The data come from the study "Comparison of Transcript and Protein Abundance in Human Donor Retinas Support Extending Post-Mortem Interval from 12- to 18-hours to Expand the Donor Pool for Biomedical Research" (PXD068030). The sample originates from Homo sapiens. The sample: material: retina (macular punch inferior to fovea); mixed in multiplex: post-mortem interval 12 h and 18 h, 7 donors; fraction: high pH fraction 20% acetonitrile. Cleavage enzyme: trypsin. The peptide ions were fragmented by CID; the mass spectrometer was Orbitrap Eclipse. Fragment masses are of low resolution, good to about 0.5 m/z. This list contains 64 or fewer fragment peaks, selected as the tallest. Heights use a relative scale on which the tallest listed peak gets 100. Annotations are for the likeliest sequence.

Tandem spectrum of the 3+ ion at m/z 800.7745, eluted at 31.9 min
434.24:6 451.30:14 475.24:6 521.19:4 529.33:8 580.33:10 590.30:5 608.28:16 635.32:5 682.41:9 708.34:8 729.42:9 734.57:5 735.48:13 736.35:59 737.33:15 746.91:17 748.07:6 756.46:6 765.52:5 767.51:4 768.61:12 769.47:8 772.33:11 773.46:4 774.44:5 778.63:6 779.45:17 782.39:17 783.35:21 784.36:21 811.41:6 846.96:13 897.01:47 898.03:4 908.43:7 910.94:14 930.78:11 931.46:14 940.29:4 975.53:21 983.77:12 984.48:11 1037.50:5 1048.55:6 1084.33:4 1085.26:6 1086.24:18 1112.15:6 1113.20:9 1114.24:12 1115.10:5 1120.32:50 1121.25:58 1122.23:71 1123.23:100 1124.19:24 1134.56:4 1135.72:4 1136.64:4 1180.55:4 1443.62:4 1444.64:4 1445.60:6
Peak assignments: 451.30 [y1]; 521.19 [b2]; 580.33 [y2]; 590.30 [b3-H2O]; 608.28 [b3]; 682.41 [b7++]; 708.34 [y3]; 735.48 [y7++]; 746.91 [b8++]; 774.44 [a5]; 779.45 [y4]; 784.36 [b5-H2O]; 811.41 [b9++]; 846.96 [b10++]; 897.01 [y10++]; 908.43 [y5]; 910.94 [b11++]; 931.46 [b6]; 983.77 [y12++]; 1037.50 [y6]
Possible identities:
  [TMTpro]-ESSPPEK[TMTpro]EEAQEK[TMTpro] (very high)
PTMs: a TMTpro tag on the N-terminus, a TMTpro tag on K7 and a TMTpro tag on K13
Molecular formula: C85[13C]21H173N19[15N]6O36
Precursor error: +0.6 ppm
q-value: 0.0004
From protein: DnaJ homolog subfamily C member 16 (DNAJC16, Q9Y2G8)